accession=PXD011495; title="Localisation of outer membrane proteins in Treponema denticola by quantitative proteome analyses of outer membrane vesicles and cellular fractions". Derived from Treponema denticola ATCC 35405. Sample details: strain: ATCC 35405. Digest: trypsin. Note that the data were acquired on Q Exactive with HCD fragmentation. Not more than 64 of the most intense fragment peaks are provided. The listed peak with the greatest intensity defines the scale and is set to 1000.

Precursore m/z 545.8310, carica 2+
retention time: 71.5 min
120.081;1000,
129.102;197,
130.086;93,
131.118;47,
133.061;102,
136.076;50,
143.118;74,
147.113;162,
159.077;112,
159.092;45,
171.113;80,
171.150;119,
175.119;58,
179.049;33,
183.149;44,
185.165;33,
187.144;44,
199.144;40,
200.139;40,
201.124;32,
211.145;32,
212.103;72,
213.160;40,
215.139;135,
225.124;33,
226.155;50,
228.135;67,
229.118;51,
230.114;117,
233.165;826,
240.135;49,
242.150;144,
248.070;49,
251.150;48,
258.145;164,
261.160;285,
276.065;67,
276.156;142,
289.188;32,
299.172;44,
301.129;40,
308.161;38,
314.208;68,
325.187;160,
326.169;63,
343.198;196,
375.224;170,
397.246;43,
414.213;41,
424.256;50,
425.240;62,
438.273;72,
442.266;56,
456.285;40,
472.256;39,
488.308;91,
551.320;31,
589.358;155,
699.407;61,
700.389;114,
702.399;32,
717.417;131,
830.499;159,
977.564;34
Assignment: LFIQTLVEK
Reliability: confident
Calculated monoisotopic mass: 1089.6434 Da | Protein: RNA-binding protein KhpB (khpB, Q73JM2) | Observed mass: 1089.647 Da | Stretches of unproven order: none
Identified fragments:
* 147.113 = y1+
* 276.156 = y2+
* 375.224 = y3+
* 488.308 = y4+
* 589.358 = y5+
* 717.417 = y6+
* 830.499 = y7+
* 977.564 = y8+
* 261.160 = b2+
* 129.102 = y1-H2O+
* 130.086 = y1-NH3+
* 258.145 = y2-H2O+
* 700.389 = y6-NH3+
* 699.407 = b6-NH3+
* 233.165 = a2+
* 185.165 = LV-CO internal
* 187.144 = TL-CO internal
* 201.124 = VE-CO internal
* 212.103 = QT-H2O internal
* 213.160 = LV internal
* 215.139 = TL internal
* 229.118 = VE internal
* 230.114 = QT internal
* 242.150 = IQ internal
* 314.208 = TLV internal
* 325.187 = IQT-H2O internal
* 343.198 = IQT internal
* 442.266 = QTLV internal
* 456.285 = IQTL internal
* 120.081 = immonium F